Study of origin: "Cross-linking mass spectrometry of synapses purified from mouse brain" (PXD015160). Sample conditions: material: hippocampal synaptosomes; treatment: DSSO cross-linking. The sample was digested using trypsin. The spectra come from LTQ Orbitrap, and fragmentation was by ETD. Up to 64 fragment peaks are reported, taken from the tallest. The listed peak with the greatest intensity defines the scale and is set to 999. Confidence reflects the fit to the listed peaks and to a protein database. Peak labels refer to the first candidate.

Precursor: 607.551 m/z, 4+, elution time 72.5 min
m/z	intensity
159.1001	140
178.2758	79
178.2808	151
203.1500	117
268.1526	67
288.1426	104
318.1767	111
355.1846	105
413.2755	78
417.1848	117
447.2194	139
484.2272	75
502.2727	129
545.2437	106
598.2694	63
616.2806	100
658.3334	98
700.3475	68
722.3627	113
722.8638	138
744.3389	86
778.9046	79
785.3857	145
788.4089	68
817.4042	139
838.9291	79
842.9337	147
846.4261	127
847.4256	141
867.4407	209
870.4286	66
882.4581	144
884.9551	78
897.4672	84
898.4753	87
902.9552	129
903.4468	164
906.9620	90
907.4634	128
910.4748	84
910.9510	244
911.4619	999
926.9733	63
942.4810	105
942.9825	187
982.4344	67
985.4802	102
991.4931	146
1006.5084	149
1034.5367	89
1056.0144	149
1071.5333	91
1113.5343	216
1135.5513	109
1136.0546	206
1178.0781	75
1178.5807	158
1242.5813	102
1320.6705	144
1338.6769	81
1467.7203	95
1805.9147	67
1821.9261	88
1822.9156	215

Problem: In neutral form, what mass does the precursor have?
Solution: 2426.175 Da = 4 × (m/z − 1.00728).

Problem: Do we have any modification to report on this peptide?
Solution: No, there is none to report.

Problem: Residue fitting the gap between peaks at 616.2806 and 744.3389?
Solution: The step is 128.0583; glutamine (Q) has residue mass 128.0586 and matches it.

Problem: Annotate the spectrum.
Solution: z1 159.1001, z2 288.1426, z3 417.1848, z4 545.2437, z5 616.2806, z6 744.3389, z8 985.4802, z9 1113.5343, z10 1242.5813, z14^2 870.4286, z15^2 926.9733, z16^2 991.4931, z17^2 1056.0144, z19^3 785.3857, c2 203.1500, c3 318.1767, c4 447.2194, c7 817.4042, c11^2 658.3334, c12^2 722.3627, c13^2 778.9046, c14^2 842.9337, c15^2 906.9620, c16^2 942.4810, c17^2 1006.5084, c19^2 1135.5513, c12^2 iso1 722.8638, c15^2 iso1 907.4634, c16^2 iso1 942.9825, c19^2 iso1 1136.0546

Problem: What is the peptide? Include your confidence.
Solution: GKDEELQNVREQLQQAQEER
Assignment confidence: near certain, 99%

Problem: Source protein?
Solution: GRIP1-associated protein 1 (Gripap1, Q8VD04), residues 525 to 544.

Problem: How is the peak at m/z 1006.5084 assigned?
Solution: At m/z 1006.5084: c17^2, corresponding to the first 17 residues (GKDEELQNVREQLQQAQ), charge 2+.

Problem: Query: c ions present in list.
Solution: c2, c3, c4, c7, c11, c12, c13, c14, c15, c16, c17 and c19.